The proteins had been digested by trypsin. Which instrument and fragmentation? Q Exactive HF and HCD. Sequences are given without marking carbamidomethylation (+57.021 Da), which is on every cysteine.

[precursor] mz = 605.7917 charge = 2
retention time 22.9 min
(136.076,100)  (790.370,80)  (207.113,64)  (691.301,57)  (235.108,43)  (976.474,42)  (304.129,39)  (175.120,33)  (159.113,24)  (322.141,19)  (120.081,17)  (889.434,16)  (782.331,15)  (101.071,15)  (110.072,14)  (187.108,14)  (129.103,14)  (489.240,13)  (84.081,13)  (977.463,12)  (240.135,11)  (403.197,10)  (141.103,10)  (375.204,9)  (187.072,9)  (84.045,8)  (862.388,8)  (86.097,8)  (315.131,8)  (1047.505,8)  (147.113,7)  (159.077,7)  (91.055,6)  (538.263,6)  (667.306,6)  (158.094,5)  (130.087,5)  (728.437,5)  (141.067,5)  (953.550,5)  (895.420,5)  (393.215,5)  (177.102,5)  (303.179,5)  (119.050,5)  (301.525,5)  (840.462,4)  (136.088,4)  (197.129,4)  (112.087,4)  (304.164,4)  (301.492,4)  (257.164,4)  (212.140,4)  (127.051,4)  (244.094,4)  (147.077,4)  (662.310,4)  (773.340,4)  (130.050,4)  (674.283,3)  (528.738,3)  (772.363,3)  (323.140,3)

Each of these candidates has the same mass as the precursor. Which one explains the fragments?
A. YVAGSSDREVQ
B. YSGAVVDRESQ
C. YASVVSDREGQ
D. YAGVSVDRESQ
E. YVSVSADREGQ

(C)
Matched ions (b and y): 2 for A, 4 for B, 9 for C, 6 for D and 3 for E.

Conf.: 99%
Labelled peaks: 84.045 [Imm-E-H2O] | 101.071 [Imm-Q] | 112.087 [Imm-R-NH3] | 130.050 [y1-NH3+] | 136.076 [Imm-Y] | 141.067 [AS-H2O internal] | 147.077 [y1+] | 159.077 [AS internal] | 159.113 [SV-CO internal] | 187.072 [y2-NH3+] | 187.108 [SV internal] | 207.113 [a2+] | 235.108 [b2+] | 304.129 [b3-H2O+] | 315.131 [y3-H2O+] | 322.141 [b3+] | 403.197 [b4-H2O+] | 489.240 [y4+] | 674.283 [y6-NH3+] | 691.301 [y6+] | 772.363 [y7-H2O+] | 773.340 [y7-NH3+] | 790.370 [y7+] | 889.434 [y8+] | 976.474 [y9+] | 1047.505 [y10+]